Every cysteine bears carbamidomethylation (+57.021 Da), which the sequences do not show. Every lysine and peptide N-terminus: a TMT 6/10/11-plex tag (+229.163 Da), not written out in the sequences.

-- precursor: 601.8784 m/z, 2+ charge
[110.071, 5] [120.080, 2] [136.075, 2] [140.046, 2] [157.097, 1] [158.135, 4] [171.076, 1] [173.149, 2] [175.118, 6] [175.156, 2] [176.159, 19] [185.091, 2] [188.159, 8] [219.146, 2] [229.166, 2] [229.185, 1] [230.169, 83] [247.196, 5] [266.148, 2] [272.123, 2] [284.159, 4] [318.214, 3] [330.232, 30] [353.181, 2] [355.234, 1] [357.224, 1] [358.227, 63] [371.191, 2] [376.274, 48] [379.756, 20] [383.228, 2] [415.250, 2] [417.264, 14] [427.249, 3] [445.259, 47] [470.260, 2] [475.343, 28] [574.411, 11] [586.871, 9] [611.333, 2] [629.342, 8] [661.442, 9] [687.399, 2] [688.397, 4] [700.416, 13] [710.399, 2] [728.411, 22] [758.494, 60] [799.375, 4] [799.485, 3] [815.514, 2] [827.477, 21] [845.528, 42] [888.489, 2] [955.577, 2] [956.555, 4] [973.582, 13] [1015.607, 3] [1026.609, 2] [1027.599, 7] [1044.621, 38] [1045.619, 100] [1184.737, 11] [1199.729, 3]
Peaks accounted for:
376.274	y1+
475.343	y2+
574.411	y3+
661.442	y4+
758.494	y5+
845.528	y6+
358.227	b1+
445.259	b2+
629.342	b4+
728.411	b5+
827.477	b6+
427.249	b2-H2O+
611.333	b4-H2O+
710.399	b5-H2O+
330.232	a1+
417.264	a2+
700.416	a5+
799.485	a6+
157.097	internal SP-CO
185.091	internal SP
266.148	internal PSV-H2O
272.123	internal SPS
284.159	internal PSV
371.191	internal SPSV
383.228	internal PSVV
230.169	whole tag
Proposed peptide: QSPSVVK 99%
Elemental formula: C48[13C]8H97N11[15N]2O15
Theoretical neutral mass: 1201.7436 Da
Precursor mass error: -1.1 ppm
Explained intensity: 64%
Cleavages seen: 6 of 6
Organism: Nematostella vectensis
Neutral mass: 1201.742 Da

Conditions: This sample is of Nematostella vectensis origin. Sample conditions: material: decellularized mesoglea (extracellular matrix). The proteins underwent trypsin digestion. Acquisition was done on Q Exactive.